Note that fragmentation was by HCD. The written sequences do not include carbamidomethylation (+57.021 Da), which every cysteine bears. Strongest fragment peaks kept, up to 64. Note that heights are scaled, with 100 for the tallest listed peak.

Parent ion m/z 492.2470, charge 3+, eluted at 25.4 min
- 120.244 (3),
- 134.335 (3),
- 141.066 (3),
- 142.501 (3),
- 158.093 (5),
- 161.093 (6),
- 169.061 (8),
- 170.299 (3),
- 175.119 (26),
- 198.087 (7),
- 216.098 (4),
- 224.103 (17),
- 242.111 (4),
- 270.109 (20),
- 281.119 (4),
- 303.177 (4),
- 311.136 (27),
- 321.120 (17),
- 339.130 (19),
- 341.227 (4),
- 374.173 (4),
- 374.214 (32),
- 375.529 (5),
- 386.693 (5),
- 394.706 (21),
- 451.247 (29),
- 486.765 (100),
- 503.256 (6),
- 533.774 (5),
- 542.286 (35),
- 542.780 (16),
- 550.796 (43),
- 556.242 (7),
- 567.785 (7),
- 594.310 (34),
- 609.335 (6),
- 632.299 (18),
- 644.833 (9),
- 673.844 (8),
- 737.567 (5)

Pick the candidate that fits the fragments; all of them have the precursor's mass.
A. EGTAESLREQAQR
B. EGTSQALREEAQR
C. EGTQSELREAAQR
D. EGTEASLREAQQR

B
A count of matched b and y ions gives 5 for A, 11 for B, 6 for C and 4 for D.

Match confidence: 0.99
Fragment matches:
158.093 y1-NH3+
169.061 b2-H2O+
175.119 y1+
198.087 int. SQ-H2O
216.098 int. SQ
270.109 b3-H2O+
303.177 y2+
341.227 int. ALR
374.214 y3+
394.706 y6++
451.247 y7++
486.765 y8++
503.256 y4+
542.286 y9-NH3++
550.796 y9++
556.242 b6-H2O+
594.310 y10++
632.299 y5+
644.833 y11++